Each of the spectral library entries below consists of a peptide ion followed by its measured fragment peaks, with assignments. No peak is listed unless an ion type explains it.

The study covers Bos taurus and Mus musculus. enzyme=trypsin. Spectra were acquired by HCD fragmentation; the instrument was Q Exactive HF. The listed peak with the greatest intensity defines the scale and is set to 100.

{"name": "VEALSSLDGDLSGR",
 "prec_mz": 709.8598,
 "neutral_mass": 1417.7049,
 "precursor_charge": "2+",
 "peakList": [[229.1181, 100, "b2"], [1006.4808, 87, "y10"], [300.1550, 77, "b3"], [604.3028, 55, "y6"], [919.4489, 44, "y9"], [719.3290, 40, "y7"], [201.1230, 40, "a2"], [432.2558, 31, "y4"], [175.1191, 24, "y1"], [1119.5590, 22, "y11"], [1190.6011, 21, "y12"], [319.1714, 7, "y3"], [901.4277, 6, "y9-H2O"], [232.1405, 6, "y2"], [988.4609, 6, "y10-H2O"], [102.0555, 5, "imm E"], [157.1089, 5, "y1-H2O"]]}
Match confidence: 99%

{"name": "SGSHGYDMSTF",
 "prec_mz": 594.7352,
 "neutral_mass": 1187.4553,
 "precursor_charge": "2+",
 "peakList": [[120.0810, 100, "imm F"], [166.0864, 91, "y1"], [704.2617, 70, "b7"], [136.0759, 43, "imm Y"], [267.1335, 38, "y2"], [104.0533, 30, "imm M"], [110.0717, 30, "imm H"], [904.3198, 29, "b9-H2O"], [426.1734, 18, "b5"], [369.1532, 16, "b4"], [589.2336, 14, "b6"], [835.3022, 14, "b8"], [249.1230, 12, "y2-H2O"], [807.3098, 12, "a8"], [351.1425, 12, "b4-H2O"], [473.1758, 8, "int(HGYD)"]]}
Match confidence: 99%

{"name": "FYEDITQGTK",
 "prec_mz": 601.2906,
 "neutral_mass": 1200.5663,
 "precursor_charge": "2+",
 "peakList": [[136.0758, 100, "imm Y"], [283.1442, 97, "a2"], [120.0810, 89, "imm F"], [86.0970, 85, "imm L/I"], [891.4446, 42, "y8"], [147.1131, 35, "y1"], [129.1023, 29, "y1-H2O"], [101.0716, 24, "imm Q"], [534.2863, 20, "y5"], [762.3984, 18, "y7"], [130.0862, 15, "y1-NH3"], [311.1368, 15, "b2"], [201.1234, 13, "int(DI-CO)"], [305.1821, 12, "y3"], [84.0811, 12, "imm K-NH3"], [229.1169, 11, "int(DI)"], [84.0448, 10, "imm E-H2O"], [433.2401, 10, "y4"], [102.0551, 10, "imm E"], [873.4330, 10, "y8-H2O"], [416.2115, 9, "y4-NH3"], [230.1134, 9, "int(TQ)"], [647.3755, 9, "y6"], [1054.5106, 9, "y9"], [245.0763, 7, "int(ED)"], [159.0769, 6, "int(GT)"]]}
Match confidence: 99%

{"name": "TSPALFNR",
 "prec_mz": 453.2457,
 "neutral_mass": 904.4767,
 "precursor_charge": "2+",
 "peakList": [[70.0657, 100, "imm P"], [86.0969, 91, "imm L/I"], [620.3519, 81, "y5"], [549.3140, 69, "y4"], [161.0921, 69, "a2"], [169.0971, 67, "int(PA)"], [120.0809, 65, "imm F"], [359.2058, 63, "y6++"], [141.1023, 51, "int(PA-CO)"], [436.2303, 45, "y3"], [175.1189, 43, "y1"], [717.4038, 40, "y6"], [189.0872, 33, "b2"], [74.0606, 14, "a1"], [282.1805, 11, "int(PAL)"], [272.1348, 10, "y2-NH3"], [289.1626, 9, "y2"], [185.0918, 8, "int(SP)"], [171.0766, 8, "b2-H2O"], [87.0558, 6, "imm N"], [700.3767, 6, "y6-NH3"], [158.0922, 6, "y1-NH3"], [532.2883, 6, "y4-NH3"], [157.0966, 5, "int(SP-CO)"], [185.1283, 5, "int(AL)"], [112.0872, 5, "imm R-NH3"], [419.2046, 4, "y3-NH3"], [256.1280, 4, "int(SPA)"], [357.1808, 4, "b4"]]}
Match confidence: 99%

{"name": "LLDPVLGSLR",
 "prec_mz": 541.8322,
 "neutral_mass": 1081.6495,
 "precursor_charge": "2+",
 "peakList": [[86.0966, 100, "imm L/I"], [741.4607, 99, "y7"], [199.1798, 75, "a2"], [545.3397, 44, "y5"], [856.4774, 31, "y8"], [227.1746, 30, "b2"], [169.1330, 26, "int(PV-CO)"], [201.1219, 24, "int(SL)"], [175.1178, 19, "y1"], [432.2566, 19, "y4"], [197.1285, 18, "int(PV)"], [371.2328, 14, "y7++"], [229.1194, 11, "int(LD)"], [644.4043, 9, "y6"], [342.2018, 9, "b3"]]}
Match confidence: 99%